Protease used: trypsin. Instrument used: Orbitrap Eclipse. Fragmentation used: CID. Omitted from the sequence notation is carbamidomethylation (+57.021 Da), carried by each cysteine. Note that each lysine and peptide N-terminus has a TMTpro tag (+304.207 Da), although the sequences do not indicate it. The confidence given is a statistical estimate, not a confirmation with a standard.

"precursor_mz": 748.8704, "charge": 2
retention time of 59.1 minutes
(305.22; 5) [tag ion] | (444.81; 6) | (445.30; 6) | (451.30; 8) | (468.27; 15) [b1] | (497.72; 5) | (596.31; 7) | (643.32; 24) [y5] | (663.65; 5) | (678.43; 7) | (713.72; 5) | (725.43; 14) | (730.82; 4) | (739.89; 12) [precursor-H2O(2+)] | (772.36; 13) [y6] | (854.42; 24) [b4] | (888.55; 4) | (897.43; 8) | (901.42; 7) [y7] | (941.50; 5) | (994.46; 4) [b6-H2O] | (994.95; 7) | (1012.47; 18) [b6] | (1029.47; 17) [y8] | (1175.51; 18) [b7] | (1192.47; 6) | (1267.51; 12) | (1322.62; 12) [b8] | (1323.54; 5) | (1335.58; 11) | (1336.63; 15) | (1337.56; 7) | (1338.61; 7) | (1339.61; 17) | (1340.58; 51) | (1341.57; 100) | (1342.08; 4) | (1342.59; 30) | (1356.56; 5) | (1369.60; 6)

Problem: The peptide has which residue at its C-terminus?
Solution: Arginine (R).

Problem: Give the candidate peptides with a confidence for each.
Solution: YQEESAYFR (0.99)

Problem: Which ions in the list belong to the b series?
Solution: b1, b4, b6, b7 and b8.

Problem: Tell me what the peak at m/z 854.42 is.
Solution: m/z 854.42 = b4; the first 4 residues (YQEE), charge 1+.

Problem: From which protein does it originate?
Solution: Alpha-1,2-mannosidase (KY5_6162c, A0A291QH95), residues 870 to 878.